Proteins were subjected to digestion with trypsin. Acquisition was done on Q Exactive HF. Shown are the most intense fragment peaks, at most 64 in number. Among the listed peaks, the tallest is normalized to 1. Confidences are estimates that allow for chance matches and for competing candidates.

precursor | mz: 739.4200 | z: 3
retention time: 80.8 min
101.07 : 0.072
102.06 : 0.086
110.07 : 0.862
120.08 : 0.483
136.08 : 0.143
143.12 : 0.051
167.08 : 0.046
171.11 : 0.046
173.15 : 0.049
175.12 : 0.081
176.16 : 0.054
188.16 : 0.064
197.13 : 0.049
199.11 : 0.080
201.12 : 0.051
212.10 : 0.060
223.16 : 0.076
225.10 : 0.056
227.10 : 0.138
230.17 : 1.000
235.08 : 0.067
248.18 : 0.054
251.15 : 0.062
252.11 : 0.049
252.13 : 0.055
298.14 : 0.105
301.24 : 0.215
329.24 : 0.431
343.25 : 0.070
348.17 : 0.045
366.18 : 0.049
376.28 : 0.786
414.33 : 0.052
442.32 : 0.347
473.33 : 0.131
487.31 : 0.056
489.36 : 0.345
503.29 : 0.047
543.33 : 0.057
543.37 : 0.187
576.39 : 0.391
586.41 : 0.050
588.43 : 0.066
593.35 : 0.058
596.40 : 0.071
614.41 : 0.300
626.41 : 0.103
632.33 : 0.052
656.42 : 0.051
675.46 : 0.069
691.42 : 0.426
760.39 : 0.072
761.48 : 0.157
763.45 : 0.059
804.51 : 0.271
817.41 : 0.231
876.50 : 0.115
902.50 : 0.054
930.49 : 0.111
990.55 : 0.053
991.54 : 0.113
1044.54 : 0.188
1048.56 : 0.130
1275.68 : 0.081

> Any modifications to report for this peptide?
Yes, specifically a TMT 6/10/11-plex tag on the N-terminus, carbamidomethylation on C2 and a TMT 6/10/11-plex tag on K16.

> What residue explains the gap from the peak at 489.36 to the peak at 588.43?
The spacing of 99.07 matches valine (V), whose residue mass is 99.07.

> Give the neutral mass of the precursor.
Using (m/z − 1.00728) × 3, the mass is 2215.238 Da.

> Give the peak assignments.
376.28 (y1) | 489.36 (y2) | 588.43 (y3) | 675.46 (y4) | 343.25 (b1) | 503.29 (b2) | 632.33 (b3) | 760.39 (b4) | 817.41 (b5) | 930.49 (b6) | 1044.54 (b7) | 691.42 (y11-H2O++) | 902.50 (a6) | 298.14 (int. PEA) | 101.07 (imm. Q) | 102.06 (imm. E) | 230.17 (intact tag)

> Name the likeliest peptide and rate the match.
1. [TMT6plex]-LC[Carbamidomethyl]EQGINPEALSSVIK[TMT6plex] - firm, 99%
Probable co-eluting peptide: [TMT6plex]-VITAFNDGLNHLDSLK[TMT6plex], 3+, precursor 739.09. Ions: 442.32 (b2) | 543.37 (b3) | 576.39 (y3) | 614.41 (b4) | 761.48 (b5) | 804.51 (y5) | 990.55 (b7)